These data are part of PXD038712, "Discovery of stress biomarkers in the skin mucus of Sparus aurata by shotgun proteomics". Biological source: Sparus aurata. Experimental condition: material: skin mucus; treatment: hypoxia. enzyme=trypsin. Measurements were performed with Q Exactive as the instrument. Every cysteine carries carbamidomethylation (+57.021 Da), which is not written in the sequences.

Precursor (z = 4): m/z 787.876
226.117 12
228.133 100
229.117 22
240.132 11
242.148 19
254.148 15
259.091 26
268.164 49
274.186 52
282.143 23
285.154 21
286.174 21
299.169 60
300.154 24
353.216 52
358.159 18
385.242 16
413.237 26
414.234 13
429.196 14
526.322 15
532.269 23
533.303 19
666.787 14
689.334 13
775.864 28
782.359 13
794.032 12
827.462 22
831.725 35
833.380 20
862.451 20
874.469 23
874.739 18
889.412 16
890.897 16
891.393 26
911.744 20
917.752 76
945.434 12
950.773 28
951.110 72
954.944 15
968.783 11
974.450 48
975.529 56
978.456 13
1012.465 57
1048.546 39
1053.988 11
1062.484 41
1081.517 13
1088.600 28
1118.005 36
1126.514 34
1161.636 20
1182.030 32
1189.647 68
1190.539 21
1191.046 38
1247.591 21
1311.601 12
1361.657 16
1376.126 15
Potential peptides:
- INAVEEIQQTNKDDFWSQAQRDEEVR (prob. 99%)
Molecular formula: C133H206N40O49 | Theoretical neutral mass: 3147.4857 Da | Share of listed intensity explained: 61% | Bond coverage: 15 of 25 | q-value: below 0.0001
Peak assignments:
y2 +VR: 274.186
y4 +EE: 532.269
y12++: 775.864
y13++ +D: 833.380
y14++ +D: 890.897
y15++ +K: 954.944
y17++ +TN: 1062.484
y18++ +Q: 1126.514
y19++ +Q: 1190.539
y19+++: 794.032
y20+++ +I: 831.725
y21++ +E: 1311.601
y21+++: 874.739
y22++ +E: 1376.126
y22+++: 917.752
y23+++ +V: 950.773
y24+++ +A: 974.450
y25+++ +N: 1012.465
b2 +IN: 228.133
b3 +A: 299.169
y18-NH3++: 1118.005
y19-NH3++: 1182.030
b3-NH3: 282.143
int. VE: 229.117
int. IQ: 242.148
int. EE: 259.091
int. NAV: 285.154
int. AVE: 300.154
int. VEE: 358.159
int. AVEE: 429.196
y14++ isotope: 891.393
y23+++ isotope: 951.110
y19++ isotope: 1191.046